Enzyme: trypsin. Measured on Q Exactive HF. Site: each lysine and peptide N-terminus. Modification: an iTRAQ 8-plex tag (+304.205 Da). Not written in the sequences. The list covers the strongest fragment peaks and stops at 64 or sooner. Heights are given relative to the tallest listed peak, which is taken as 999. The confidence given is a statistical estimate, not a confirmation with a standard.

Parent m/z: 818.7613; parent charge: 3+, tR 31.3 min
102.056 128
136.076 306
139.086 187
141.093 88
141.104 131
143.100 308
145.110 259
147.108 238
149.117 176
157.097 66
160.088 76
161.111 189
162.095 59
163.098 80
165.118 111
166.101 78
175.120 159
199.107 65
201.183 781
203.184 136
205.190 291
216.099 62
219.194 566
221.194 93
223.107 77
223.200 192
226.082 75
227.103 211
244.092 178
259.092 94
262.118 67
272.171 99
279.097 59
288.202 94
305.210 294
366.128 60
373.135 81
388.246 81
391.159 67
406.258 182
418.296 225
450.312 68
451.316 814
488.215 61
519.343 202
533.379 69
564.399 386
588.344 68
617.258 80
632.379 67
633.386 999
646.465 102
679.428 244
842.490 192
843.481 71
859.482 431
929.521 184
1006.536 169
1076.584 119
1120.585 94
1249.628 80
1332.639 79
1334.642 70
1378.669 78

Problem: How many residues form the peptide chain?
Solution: Length: 15 residues.

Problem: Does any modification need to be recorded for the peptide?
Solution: Nope.

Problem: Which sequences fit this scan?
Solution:
- TLNPEFNEEFSYDIK - very strong, 99%

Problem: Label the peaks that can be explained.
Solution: imm(E) = 102.056; imm(Y) = 136.076; cleaved tag = 305.210; int. SYD = 366.128; int. NEE = 373.135; int. EFN = 391.159; b(1) = 406.258; y(1) = 451.316; int. NPEF = 488.215; b(2) = 519.343; y(2) = 564.399; b(3) = 633.386; y(3) = 679.428; y(4) = 842.490; b(5) = 859.482; y(5) = 929.521; b(6) = 1006.536; y(6) = 1076.584; b(7) = 1120.585; b(8) = 1249.628; b(9) = 1378.669

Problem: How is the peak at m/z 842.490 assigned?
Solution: m/z 842.490 corresponds to y(4), i.e. the last 4 residues (YDIK), charge 1+.

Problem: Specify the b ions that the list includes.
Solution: b1, b2, b3, b5, b6, b7, b8 and b9.